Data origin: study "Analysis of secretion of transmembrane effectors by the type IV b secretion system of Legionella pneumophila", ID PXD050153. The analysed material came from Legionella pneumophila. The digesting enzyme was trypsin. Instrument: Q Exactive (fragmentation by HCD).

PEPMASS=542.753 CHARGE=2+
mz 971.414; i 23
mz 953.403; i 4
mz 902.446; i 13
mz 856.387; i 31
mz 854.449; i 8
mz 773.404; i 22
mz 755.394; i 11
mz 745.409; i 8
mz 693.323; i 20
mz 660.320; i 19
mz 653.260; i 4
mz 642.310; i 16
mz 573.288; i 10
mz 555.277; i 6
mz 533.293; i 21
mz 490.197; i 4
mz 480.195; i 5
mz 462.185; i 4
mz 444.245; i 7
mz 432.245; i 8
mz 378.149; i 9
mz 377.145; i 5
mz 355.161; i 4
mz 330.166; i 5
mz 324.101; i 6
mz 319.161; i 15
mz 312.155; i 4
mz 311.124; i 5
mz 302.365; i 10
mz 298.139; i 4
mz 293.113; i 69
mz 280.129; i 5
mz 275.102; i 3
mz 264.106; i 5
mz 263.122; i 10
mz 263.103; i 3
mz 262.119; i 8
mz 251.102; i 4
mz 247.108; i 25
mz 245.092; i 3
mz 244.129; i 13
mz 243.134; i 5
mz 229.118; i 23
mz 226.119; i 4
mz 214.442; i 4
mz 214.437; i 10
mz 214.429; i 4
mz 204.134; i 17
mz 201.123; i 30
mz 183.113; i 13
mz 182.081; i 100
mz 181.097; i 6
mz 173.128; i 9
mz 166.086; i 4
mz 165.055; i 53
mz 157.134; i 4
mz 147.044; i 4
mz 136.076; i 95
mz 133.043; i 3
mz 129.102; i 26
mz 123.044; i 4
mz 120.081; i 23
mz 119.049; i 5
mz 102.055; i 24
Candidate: LDYC[+57.0215]TLDGK (99%)
PTMs: carbamidomethylation on C4 | Chemical formula: C46H73N11O17S | Calculated mass: 1083.4907 Da
Peak assignments: immonium Y 136.08, y7 856.39, a2 201.12, y1-H2O 129.10, y8 971.41, b2 229.12, y5 533.29, y6 693.32, y2 204.13, y3 319.16, y4 432.25, int(TLD) 330.17, y8-H2O 953.40, int(TLD-H2O) 312.16, int(C[+57.0215]TLD) 490.20, b5 653.26, immonium C(cam) 133.04